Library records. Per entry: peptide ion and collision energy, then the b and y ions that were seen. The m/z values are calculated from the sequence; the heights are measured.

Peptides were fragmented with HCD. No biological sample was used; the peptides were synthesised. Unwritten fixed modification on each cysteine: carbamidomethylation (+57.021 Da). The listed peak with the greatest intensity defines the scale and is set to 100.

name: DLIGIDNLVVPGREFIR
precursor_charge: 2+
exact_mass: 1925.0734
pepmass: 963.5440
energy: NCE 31
#Peak m/z  Abundance %  Annotation
175.119  24  y1
229.118  6  b2
399.224  12  b4
435.271  12  y3
650.380  100  y11++
792.946  6  y14++
854.462  6  b8
874.489  12  y7
906.031  59  y16++

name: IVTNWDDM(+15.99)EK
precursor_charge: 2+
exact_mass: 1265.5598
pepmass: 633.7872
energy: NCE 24
#Peak m/z  Abundance %  Annotation
147.113  1  y1
213.160  38  b2
314.207  8  b3
423.191  3  y3
428.250  2  b4
477.187  2  y7++
527.711  22  y8++
538.218  4  y4
577.245  6  y9++
614.330  3  b5
653.245  15  y5
729.357  1  b6
839.324  22  y6
953.367  19  y7
991.419  2  b8
1054.415  100  y8
1153.483  8  y9

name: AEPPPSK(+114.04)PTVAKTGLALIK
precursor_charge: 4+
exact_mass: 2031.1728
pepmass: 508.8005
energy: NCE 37
#Peak m/z  Abundance %  Annotation
147.113  96  y1
187.144  5  y3++
201.087  100  b2
260.197  44  y2
298.140  4  b3
373.281  19  y3
395.193  5  b4
404.596  10  y12+++
422.287  8  y8++
444.318  19  y4
457.805  13  y9++
530.295  9  b15+++
546.670  9  y15+++
557.402  10  y5
557.863  12  y11++
579.021  24  y16+++
606.390  36  y12++
611.372  6  y17+++
614.424  38  y6
715.471  83  y7
727.459  8  y13++
819.501  19  y15++
843.566  37  y8
868.027  23  y16++
914.603  45  y9
1013.672  15  y10
1114.719  6  y11
1211.772  21  y12

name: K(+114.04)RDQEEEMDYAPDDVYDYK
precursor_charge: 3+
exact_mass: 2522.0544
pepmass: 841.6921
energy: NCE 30
#Peak m/z  Abundance %  Annotation
147.113  5  y1
310.176  18  y2
386.191  3  b5++
399.246  2  b2
425.203  7  y3
450.712  9  b6++
507.724  29  y8++
514.273  2  b3
515.233  23  b7++
543.243  4  y9++
580.754  9  b8++
588.266  14  y4
638.267  38  b9++
642.332  5  b4
719.799  13  b10++
755.317  11  b11++
771.374  13  b5
802.362  13  y6
900.417  17  b6
917.389  10  y7
1014.441  100  y8
1029.460  24  b7
1085.479  25  y9
1160.500  5  b8
1248.542  10  y10
1275.527  21  b9
1363.569  6  y11
1438.590  4  b10
1509.627  6  b11

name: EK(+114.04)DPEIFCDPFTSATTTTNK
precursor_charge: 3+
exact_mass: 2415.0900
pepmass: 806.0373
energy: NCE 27
#Peak m/z  Abundance %  Annotation
261.156  9  y2
463.251  9  y4
487.215  15  b3
564.299  15  y5
584.796  99  y11++
624.764  9  b9++
642.309  14  y12++
665.346  38  y6
713.310  22  b5
722.325  10  y13++
736.384  27  y7
795.859  10  y14++
823.416  69  y8
826.394  65  b6
924.463  74  y9
973.463  33  b7
1071.532  28  y10
1133.493  10  b8
1168.584  100  y11
1248.520  51  b9
1283.611  40  y12
1443.642  10  y13

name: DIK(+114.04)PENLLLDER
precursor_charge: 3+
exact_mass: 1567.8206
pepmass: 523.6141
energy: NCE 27
#Peak m/z  Abundance %  Annotation
175.119  8  y1
229.118  14  b2
266.640  3  y4++
304.162  40  y2
323.182  5  y5++
406.201  3  b6++
419.188  30  y3
462.743  6  b7++
471.256  23  b3
519.285  4  b8++
532.273  100  y4
549.793  25  y9++
633.340  3  b10++
645.357  65  y5
670.862  40  y10++
697.352  8  b5
727.404  4  y11++
758.441  9  y6
811.394  29  b6
872.484  4  y7
924.479  27  b7
1037.563  6  b8
1098.579  3  y9

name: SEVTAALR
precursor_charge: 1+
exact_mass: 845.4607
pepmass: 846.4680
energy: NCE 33
#Peak m/z  Abundance %  Annotation
175.119  100  y1
217.082  34  b2
316.150  23  b3
417.198  23  b4
488.235  19  b5
559.272  28  b6
630.393  64  y6

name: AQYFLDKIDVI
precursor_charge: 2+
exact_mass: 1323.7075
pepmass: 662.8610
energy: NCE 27
#Peak m/z  Abundance %  Annotation
132.102  20  y1
200.103  100  b2
231.170  16  y2
346.197  1  y3
363.166  33  b3
510.235  10  b4
547.779  27  b9++
563.313  3  y9++
587.376  7  y5
597.314  5  b10++
623.319  7  b5
702.403  20  y6
738.346  6  b6
815.487  30  y7
866.441  5  b7
962.556  39  y8
979.525  14  b8
1094.552  71  b9
1125.619  71  y9
1193.620  26  b10

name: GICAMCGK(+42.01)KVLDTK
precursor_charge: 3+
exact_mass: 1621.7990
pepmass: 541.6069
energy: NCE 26
#Peak m/z  Abundance %  Annotation
147.113  2  y1
171.113  8  b2
248.160  18  y2
331.143  5  b3
363.187  2  y3
465.785  1  y8++
476.271  2  y4
545.800  6  y9++
575.340  2  y5
611.320  15  y10++
646.839  32  y11++
703.435  1  y6
726.854  100  y12++
750.273  1  b7
930.562  2  y8
1090.593  3  y9

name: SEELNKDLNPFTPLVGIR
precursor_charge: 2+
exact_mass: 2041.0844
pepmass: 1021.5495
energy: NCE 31
#Peak m/z  Abundance %  Annotation
175.119  11  y1
217.082  19  b2
288.203  2  y2
345.224  15  y3
346.124  32  b3
444.293  4  y4
459.209  8  b4
557.377  1  y5
573.251  5  b5
654.430  40  y6
701.346  3  b6
735.427  6  y13++
755.477  11  y7
792.449  5  y14++
816.373  20  b7
848.991  3  y15++
902.546  4  y8
913.512  3  y16++
929.457  12  b8
999.599  100  y9
1043.500  16  b9
1113.641  40  y10
1226.726  25  y11
1341.753  31  y12
1388.669  2  b12
1469.848  8  y13
1583.890  7  y14